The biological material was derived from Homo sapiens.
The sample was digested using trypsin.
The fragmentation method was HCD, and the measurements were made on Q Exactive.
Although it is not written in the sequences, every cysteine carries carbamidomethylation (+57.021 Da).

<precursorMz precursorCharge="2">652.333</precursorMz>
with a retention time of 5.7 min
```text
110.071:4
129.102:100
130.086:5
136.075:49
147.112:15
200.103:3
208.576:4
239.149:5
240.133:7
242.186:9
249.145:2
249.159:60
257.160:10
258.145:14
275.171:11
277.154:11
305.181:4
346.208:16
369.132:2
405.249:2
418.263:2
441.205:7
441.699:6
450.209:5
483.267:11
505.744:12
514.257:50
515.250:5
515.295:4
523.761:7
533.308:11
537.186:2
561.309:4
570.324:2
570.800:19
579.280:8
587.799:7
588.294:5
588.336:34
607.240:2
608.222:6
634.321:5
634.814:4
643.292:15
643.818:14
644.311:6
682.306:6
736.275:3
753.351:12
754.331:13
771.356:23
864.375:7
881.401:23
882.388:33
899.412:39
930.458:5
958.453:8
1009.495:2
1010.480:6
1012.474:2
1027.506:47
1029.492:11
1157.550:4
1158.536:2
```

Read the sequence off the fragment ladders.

Precursor: m/z 652.333; charge: 2+; neutral mass: 1302.651 Da.

y ladder (C-terminus first), start = water + proton (19.018):
y1 147.112: +128.094 = K
y2 275.171: +128.059 = Q
y3 346.208: +71.037 = A
y4 483.267: +137.059 = H
y5 643.292: +160.025 = C(+57.02)
y6 771.356: +128.064 = Q
y7 899.412: +128.056 = Q
y8 1027.506: +128.094 = K
Step from the final y ion to the whole peptide (MH+): 276.15 = a gap that fits L/I + Y (order open)

In the b series, reading runs from the N-terminus and begins at a proton (1.007):
b2 277.154: +276.147 = a gap that fits L/I + Y (order open)
b3 405.249: +128.095 = K
b4 533.308: +128.059 = Q
b 958.453: +425.145 = a gap, not read here
b 1029.492: +71.039 = A
b 1157.550: +128.058 = Q
From: last b ion; to: whole peptide (MH+ - H2O); difference: 128.10 = K

That gives {276.147}KQQCHAQK; these steps do not settle the rest.

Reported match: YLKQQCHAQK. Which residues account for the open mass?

Gap 276.147 -> YL (276.147)
Peptide mass: 1302.650 Da (calculated).

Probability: 99%
Peaks accounted for: y1+ at 147.112 | y2+ at 275.171 | y3+ at 346.208 | y4+ at 483.267 | y5+ at 643.292 | y6+ at 771.356 | y7+ at 899.412 | y7++ at 450.209 | y8+ at 1027.506 | y8++ at 514.257 | y9++ at 570.800 | b2+ at 277.154 | b3+ at 405.249 | b4+ at 533.308 | b7+ at 958.453 | b8+ at 1029.492 | b8++ at 515.250 | b9+ at 1157.550 | b9++ at 579.280 | y1-H2O+ at 129.102 | y1-NH3+ at 130.086 | y2-H2O+ at 257.160 | y2-NH3+ at 258.145 | y6-NH3+ at 754.331 | y7-NH3+ at 882.388 | y7-NH3++ at 441.699 | y8-NH3+ at 1010.480 | y8-NH3++ at 505.744 | b4-H2O+ at 515.295 | b8-NH3+ at 1012.474 | a2+ at 249.159 | a7+ at 930.458 | p-NH3++ at 643.818 | int(AQ) at 200.103 | int(LK) at 242.186 | int(CHA) at 369.132 | imm H at 110.071 | imm Y at 136.075